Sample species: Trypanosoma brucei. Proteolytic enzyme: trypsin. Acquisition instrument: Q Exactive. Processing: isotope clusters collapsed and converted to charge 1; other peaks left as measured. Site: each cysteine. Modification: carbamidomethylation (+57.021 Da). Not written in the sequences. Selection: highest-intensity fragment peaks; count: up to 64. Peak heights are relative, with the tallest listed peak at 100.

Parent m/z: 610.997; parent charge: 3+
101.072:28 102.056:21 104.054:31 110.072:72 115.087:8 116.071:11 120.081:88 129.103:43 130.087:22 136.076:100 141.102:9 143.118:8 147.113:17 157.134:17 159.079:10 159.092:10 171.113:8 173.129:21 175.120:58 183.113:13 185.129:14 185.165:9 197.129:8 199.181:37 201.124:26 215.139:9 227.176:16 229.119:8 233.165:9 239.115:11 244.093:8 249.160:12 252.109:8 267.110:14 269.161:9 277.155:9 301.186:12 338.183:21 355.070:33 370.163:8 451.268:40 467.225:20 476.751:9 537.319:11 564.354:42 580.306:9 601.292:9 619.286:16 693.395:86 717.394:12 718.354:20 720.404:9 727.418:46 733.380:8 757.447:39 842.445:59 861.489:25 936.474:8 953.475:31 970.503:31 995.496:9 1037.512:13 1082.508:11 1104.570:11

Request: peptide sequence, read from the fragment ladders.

For precursor m/z 610.997 and charge 3+: neutral mass 1829.969 Da.

The y series goes from the C-terminus, and its starting value is water plus a proton (19.018):
y1 175.120: +156.102 = R
y2 338.183: +163.063 = Y
y3 451.268: +113.085 = L/I
y4 564.354: +113.086 = L/I
y5 727.418: +163.064 = Y
y6 842.445: +115.027 = D
y7 970.503: +128.058 = Q
From: last y ion; to: whole peptide (MH+); difference: 860.47 = unidentified residues

b ions, from the N-terminus, starting at a proton (1.007):
b2 227.176: +226.169 = possibly L/I + L/I
b? 693.395: +466.219 = unidentified residues
b? 861.489: +168.094 = a gap that may be A + P (this step gives no order)
b? 1104.570: +243.081 = a gap that may be D + Q, or E + N, or G + W (this step gives no order)

Reading, N- to C-terminus: [226.169][466.219][168.094]QDYLLYR (unresolved stretches are given as masses). Each L may be isoleucine.

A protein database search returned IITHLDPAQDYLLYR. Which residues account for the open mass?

II weighs 226.168, for the gap of 226.169.
THLD weighs 466.218, for the gap of 466.219.
PA weighs 168.090, for the gap of 168.094.
Its calculated mass is 1829.968 Da, and the precursor gives 1829.969.

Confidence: high, 99%
Peak assignments:
ion	m/z
Imm-Q	101.072
Imm-H	110.072
Imm-Y	136.076
y(1)	175.120
int IT-H2O	197.129
a(2)	199.181
int LD-CO	201.124
int IT	215.139
b(2)	227.176
int LD	229.119
int TH	239.115
int QD	244.093
int YL-CO	249.160
int YL	277.155
y(2)	338.183
y(3)	451.268
int THLD	467.225
y(7)-H2O++	476.751
y(4)	564.354
b(6)	693.395
y(5)	727.418
y(6)	842.445
b(8)	861.489
y(7)-NH3	953.475
y(7)	970.503
b(10)	1104.570